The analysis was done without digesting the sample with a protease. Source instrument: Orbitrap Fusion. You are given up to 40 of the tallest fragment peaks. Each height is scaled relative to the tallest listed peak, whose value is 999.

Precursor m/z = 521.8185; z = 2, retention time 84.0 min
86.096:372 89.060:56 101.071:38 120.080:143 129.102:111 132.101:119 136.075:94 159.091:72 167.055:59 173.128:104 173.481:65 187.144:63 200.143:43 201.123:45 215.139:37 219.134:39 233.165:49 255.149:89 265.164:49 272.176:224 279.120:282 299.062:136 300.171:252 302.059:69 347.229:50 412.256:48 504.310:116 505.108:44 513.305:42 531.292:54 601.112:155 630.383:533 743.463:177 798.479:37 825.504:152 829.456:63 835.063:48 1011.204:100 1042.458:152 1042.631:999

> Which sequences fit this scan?
- WLIPSVKSI, 99%

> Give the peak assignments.
prec 1042.631; y6 630.383; immonium L/I 86.096; b2 300.171; a2 272.176; y7 743.463; y1 132.101; immonium W 159.091; y3 347.229; internal-PSVK 412.256; y2-18 201.123; prec-17^2+ 513.305; y2 219.134; y4-17^2+ 215.139

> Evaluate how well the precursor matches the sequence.
+0.2 ppm, based on a calculated m/z of 521.8184.

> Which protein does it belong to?
Frizzled-5 (FZD5, Q13467), residues 365 to 373.

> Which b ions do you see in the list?
b2.

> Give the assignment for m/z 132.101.
The signal at m/z 132.101 corresponds to y1, namely the last residue (I), charge 1+.